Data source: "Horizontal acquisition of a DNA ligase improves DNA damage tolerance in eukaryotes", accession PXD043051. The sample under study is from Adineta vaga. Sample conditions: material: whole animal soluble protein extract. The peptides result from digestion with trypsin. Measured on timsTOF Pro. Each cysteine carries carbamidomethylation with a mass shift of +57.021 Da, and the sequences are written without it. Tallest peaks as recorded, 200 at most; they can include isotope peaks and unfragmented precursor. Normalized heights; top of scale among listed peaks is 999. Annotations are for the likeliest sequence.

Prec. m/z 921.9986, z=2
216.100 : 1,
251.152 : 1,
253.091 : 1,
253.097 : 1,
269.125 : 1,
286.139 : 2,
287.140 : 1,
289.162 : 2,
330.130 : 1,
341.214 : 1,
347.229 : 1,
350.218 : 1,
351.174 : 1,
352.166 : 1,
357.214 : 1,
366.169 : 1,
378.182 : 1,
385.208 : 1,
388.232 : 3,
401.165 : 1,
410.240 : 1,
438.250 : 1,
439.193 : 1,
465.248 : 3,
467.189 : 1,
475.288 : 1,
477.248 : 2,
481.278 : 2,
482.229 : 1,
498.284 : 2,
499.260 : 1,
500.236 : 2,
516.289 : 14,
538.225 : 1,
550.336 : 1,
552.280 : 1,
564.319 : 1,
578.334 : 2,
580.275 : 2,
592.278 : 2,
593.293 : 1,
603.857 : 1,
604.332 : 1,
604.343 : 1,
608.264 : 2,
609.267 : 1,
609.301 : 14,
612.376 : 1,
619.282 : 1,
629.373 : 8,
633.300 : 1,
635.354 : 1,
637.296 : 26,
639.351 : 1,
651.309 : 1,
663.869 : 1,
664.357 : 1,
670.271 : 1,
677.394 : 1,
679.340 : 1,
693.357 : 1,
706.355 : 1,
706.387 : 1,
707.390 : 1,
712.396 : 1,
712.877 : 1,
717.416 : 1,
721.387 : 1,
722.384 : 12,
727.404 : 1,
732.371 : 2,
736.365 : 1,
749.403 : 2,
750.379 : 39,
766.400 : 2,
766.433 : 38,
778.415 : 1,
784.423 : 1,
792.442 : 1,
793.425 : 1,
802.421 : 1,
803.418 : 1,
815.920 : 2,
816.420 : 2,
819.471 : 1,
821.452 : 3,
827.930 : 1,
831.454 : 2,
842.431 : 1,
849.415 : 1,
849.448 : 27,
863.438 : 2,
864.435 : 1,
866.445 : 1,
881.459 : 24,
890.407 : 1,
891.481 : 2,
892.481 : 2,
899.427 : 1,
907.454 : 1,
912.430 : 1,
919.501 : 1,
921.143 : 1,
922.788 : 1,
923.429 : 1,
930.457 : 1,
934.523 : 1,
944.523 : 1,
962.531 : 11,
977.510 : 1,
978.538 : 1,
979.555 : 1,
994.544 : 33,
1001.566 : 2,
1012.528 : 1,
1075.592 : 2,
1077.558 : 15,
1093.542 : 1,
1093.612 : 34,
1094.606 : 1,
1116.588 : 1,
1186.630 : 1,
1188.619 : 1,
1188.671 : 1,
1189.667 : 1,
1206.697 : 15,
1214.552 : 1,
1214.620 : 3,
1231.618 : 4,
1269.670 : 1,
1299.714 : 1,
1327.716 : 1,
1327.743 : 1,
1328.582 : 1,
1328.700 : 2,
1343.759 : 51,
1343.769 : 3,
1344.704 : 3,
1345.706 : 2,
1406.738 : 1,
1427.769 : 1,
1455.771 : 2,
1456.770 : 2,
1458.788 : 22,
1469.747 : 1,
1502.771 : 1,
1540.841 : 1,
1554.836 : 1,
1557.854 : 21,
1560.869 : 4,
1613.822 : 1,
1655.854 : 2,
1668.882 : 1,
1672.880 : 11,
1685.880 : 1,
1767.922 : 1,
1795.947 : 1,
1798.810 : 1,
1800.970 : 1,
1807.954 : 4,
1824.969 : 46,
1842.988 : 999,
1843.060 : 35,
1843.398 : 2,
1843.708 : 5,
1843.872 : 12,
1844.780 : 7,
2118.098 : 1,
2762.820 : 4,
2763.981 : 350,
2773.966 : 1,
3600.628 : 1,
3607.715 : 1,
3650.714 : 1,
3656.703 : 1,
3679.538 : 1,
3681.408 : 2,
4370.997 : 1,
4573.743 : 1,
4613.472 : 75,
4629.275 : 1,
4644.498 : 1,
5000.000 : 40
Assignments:
- 1842.988: prec
- 1343.759: y11
- 750.379: b7
- 766.433: y6
- 1093.612: y9
- 994.544: y8
- 849.448: b8
- 637.296: b6
- 881.459: y7
- 1458.788: y12
- 1557.854: y13
- 1077.558: b10
- 1206.697: y10
- 516.289: y4
- 609.301: a6
- 722.384: a7
- 962.531: b9
- 1672.880: y14
- 629.373: y5
- 821.452: a8
- 1214.620: b11
- 388.232: y3
- 286.139: b3
- 1456.770: b13 iso1
- 500.236: b5
- 1655.854: y14-NH3
- 732.371: b7-H2O
- 749.403: y6-NH3
- 1455.771: b13
- 289.162: y2
- 385.208: b4
- 619.282: b6-H2O
- 357.214: a4
- 1554.836: b14
- 1427.769: a13
- 1094.606: y9 iso1
- 603.857: y10^2
- 664.357: b12^2
- 482.229: b5-H2O
- 721.387: y12-NH3^2
- 663.869: y11-NH3^2
- 1668.882: b15
- 944.523: b9-H2O
- 499.260: y4-NH3
- 1186.630: a11
- 827.930: y14-H2O^2
- 977.510: y8-NH3
Interpretation: GLDVDHLVIDHIQVNR
Confidence: 99%
Mods: none
Molecular formula: C80H131N25O25
Precursor error: +4.3 ppm
Share of listed intensity explained: 67%
Precursor neutral mass: 1841.983 Da